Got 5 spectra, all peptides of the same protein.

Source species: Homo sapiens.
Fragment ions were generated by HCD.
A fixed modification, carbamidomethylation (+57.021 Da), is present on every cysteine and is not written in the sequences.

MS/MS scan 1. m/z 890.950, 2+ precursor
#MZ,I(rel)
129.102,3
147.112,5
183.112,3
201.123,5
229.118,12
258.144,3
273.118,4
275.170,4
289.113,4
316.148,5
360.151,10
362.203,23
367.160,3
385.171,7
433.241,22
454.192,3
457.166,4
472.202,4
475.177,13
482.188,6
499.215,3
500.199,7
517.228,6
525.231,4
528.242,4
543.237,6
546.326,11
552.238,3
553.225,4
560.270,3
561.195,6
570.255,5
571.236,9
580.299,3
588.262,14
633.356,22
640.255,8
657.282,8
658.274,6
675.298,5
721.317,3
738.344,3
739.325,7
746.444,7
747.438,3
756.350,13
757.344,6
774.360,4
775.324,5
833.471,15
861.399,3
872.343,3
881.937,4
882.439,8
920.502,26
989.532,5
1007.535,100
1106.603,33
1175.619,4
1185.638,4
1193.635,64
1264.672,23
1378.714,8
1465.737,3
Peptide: LDSSNASVSSSLSLASQK 0.99
Ion assignments: 129.102 y1-H2O | 147.112 y1 | 201.123 a2 | 229.118 b2 | 258.144 y2-NH3 | 273.118 int SNA | 275.170 y2 | 289.113 int SSN | 316.148 b3 | 360.151 int SSNA | 362.203 y3 | 385.171 b4-H2O | 433.241 y4 | 499.215 b5-H2O | 500.199 b5-NH3 | 517.228 b5 | 546.326 y5 | 560.270 a6 | 570.255 b6-H2O | 571.236 b6-NH3 | 588.262 b6 | 633.356 y6 | 657.282 b7-H2O | 658.274 b7-NH3 | 675.298 b7 | 746.444 y7 | 756.350 b8-H2O | 774.360 b8 | 833.471 y8 | 861.399 b9 | 881.937 precursor-H2O++ | 882.439 precursor-NH3++ | 920.502 y9 | 989.532 y10-H2O | 1007.535 y10 | 1106.603 y11 | 1175.619 y12-H2O | 1193.635 y12 | 1264.672 y13 | 1378.714 y14 | 1465.737 y15

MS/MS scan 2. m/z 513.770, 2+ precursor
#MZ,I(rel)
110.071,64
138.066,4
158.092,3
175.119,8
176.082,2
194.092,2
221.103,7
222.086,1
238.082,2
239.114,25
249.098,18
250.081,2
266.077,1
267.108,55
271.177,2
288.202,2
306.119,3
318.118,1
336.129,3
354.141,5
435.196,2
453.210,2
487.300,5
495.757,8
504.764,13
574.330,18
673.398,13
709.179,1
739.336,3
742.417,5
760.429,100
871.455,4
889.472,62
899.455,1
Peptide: HESVSAQIR 0.99
Ion assignments: 110.071 imm H | 158.092 y1-NH3 | 175.119 y1 | 239.114 a2 | 249.098 b2-H2O | 267.108 b2 | 271.177 y2-NH3 | 288.202 y2 | 336.129 b3-H2O | 354.141 b3 | 435.196 b4-H2O | 453.210 b4 | 487.300 y4 | 504.764 precursor-H2O++ | 574.330 y5 | 673.398 y6 | 739.336 b7 | 742.417 y7-H2O | 760.429 y7 | 871.455 y8-H2O | 889.472 y8

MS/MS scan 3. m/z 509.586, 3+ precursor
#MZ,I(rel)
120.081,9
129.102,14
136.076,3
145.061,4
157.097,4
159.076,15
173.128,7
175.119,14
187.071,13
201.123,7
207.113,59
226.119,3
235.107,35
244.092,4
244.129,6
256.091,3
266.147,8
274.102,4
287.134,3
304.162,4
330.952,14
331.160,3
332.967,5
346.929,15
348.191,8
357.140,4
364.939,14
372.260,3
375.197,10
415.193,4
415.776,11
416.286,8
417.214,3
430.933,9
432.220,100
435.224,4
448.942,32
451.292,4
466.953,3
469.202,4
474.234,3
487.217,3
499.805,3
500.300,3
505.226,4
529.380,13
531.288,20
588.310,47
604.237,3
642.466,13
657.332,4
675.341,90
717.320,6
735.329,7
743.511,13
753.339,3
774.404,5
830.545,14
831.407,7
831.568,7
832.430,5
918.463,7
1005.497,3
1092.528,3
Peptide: SFISSSSGVSGVGAER 0.99
Ion assignments: 120.081 imm F | 129.102 int GV-CO | 145.061 int SG | 157.097 int GV | 173.128 int IS-CO | 175.119 y1 | 201.123 int IS | 207.113 a2 | 226.119 int SGV-H2O | 235.107 b2 | 244.129 int SGV | 266.147 y5++ | 287.134 y2-NH3 | 304.162 y2 | 331.160 int SSGV | 348.191 b3 | 375.197 y3 | 415.193 y4-NH3 | 417.214 b4-H2O | 432.220 y4 | 435.224 b4 | 531.288 y5 | 588.310 y6 | 657.332 y7-H2O | 675.341 y7 | 735.329 b8-H2O | 753.339 b8 | 774.404 y8 | 918.463 y10 | 1005.497 y11 | 1092.528 y12

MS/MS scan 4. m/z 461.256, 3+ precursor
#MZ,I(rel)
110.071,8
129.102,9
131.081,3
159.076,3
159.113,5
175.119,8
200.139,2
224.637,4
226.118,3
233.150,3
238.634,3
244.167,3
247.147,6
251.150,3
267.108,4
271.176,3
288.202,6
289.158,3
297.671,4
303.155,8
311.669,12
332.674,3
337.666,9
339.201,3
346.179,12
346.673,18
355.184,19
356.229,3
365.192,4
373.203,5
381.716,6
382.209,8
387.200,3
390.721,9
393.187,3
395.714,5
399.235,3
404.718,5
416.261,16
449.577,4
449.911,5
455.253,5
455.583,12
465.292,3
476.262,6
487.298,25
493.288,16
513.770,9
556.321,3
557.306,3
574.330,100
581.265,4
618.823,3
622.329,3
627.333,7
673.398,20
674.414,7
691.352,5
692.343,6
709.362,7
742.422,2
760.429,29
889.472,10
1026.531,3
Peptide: KNIHESVSAQIR 0.99
Ion assignments: 110.071 imm H | 131.081 int SA-CO | 159.076 int SA | 175.119 y1 | 226.118 b2-NH3 | 238.634 b4-NH3++ | 247.147 b4++ | 251.150 int IH | 267.108 int HE | 271.176 y2-NH3 | 288.202 y2 | 303.155 b5-NH3++ | 311.669 b5++ | 339.201 b3-NH3 | 346.179 b6-H2O++ | 346.673 b6-NH3++ | 355.184 b6++ | 356.229 b3 | 365.192 int NIH | 395.714 b7-H2O++ | 399.235 y3-NH3 | 404.718 b7++ | 416.261 y3 | 455.253 precursor-H2O+++ | 455.583 precursor-NH3+++ | 465.292 a4 | 476.262 b4-NH3 | 487.298 y4 | 493.288 b4 | 513.770 y9++ | 556.321 y5-H2O | 557.306 y5-NH3 | 574.330 y5 | 618.823 y11-NH3++ | 622.329 b5 | 627.333 y11++ | 673.398 y6 | 691.352 b6-H2O | 709.362 b6 | 742.422 y7-H2O | 760.429 y7 | 889.472 y8 | 1026.531 y9

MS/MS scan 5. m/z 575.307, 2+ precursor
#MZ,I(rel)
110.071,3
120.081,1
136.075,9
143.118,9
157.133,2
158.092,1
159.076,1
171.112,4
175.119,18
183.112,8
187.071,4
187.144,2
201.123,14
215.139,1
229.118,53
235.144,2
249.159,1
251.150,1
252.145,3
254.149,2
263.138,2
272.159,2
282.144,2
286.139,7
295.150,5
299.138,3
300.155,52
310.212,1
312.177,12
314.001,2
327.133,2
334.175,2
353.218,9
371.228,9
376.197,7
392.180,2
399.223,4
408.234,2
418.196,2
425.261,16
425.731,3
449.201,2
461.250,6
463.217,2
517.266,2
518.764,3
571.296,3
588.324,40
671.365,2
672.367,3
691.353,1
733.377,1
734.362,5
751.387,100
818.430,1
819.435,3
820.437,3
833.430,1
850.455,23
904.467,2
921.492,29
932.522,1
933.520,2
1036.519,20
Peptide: LDAVYYLHR 0.99
Ion assignments: 110.071 imm H | 136.075 imm Y | 143.118 int AV-CO | 158.092 y1-NH3 | 159.076 int DA-CO | 171.112 int AV | 175.119 y1 | 187.071 int DA | 201.123 a2 | 229.118 b2 | 235.144 int VY-CO | 251.150 int LH | 263.138 int VY | 272.159 a3 | 282.144 b3-H2O | 286.139 int DAV | 295.150 y2-NH3 | 299.138 int YY-CO | 300.155 b3 | 312.177 y2 | 327.133 int YY | 334.175 int AVY | 371.228 a4 | 376.197 y5++ | 399.223 b4 | 408.234 y3-NH3 | 425.261 y3 | 425.731 y6++ | 449.201 int DAVY | 461.250 y7++ | 518.764 y8++ | 571.296 y4-NH3 | 588.324 y4 | 734.362 y5-NH3 | 751.387 y5 | 833.430 y6-NH3 | 850.455 y6 | 904.467 y7-NH3 | 921.492 y7 | 1036.519 y8

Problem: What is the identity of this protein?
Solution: Calcium/calmodulin-dependent protein kinase type 1D (CAMK1D, Q8IU85).

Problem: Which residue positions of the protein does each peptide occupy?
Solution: LDAVYYLHR (129-137), KNIHESVSAQIR (287-298), HESVSAQIR (290-298), LDSSNASVSSSLSLASQK (328-345), SFISSSSGVSGVGAER (355-370).

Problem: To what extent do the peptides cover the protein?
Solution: The covered part amounts to 55 of 385 residues (14%).